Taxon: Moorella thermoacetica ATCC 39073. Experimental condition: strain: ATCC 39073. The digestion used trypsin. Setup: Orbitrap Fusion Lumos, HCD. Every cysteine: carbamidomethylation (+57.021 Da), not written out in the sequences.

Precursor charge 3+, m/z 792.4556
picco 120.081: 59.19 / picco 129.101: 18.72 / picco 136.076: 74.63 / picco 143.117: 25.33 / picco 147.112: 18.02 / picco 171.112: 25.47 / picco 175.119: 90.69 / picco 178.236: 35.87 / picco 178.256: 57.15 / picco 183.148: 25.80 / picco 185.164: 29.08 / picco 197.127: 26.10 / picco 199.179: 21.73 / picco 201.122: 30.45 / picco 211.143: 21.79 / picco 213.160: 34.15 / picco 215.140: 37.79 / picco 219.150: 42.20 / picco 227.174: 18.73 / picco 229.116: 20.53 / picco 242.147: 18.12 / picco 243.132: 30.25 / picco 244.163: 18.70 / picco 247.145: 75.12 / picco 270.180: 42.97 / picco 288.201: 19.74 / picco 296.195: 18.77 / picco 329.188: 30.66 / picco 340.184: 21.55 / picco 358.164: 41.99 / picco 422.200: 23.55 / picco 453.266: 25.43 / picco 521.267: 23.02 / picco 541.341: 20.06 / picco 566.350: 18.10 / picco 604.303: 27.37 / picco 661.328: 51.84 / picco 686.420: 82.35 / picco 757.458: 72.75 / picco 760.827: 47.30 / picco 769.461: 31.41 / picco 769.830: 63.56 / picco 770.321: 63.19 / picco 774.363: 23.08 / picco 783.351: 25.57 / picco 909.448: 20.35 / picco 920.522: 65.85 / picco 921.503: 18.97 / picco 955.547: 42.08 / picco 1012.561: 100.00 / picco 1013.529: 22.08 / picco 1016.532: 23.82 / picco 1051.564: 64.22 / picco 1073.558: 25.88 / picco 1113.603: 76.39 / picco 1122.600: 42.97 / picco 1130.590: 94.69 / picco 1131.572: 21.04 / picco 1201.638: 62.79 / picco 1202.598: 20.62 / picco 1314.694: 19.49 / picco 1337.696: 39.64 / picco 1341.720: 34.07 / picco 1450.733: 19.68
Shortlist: {"VFIPELLLISQAMYAGLEVIR": "90%"}
Modifications: none; Molecular formula: C112H183N25O29S; Error: +4.9 ppm; Intensity explained: 30%; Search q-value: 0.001; Measured neutral mass: 2374.345 Da; Residues whose order the peaks leave open: V1-F2, I3-I9, S10-Q11, G16-V19
Interpreted peaks: 175.119 [y1] | 288.201 [y2] | 686.420 [y6] | 757.458 [y7] | 920.522 [y8] | 1051.564 [y9] | 1122.600 [y10] | 1337.696 [y12] | 247.145 [b2] | 219.150 [a2] | 120.081 [imm F] | 136.076 [imm Y]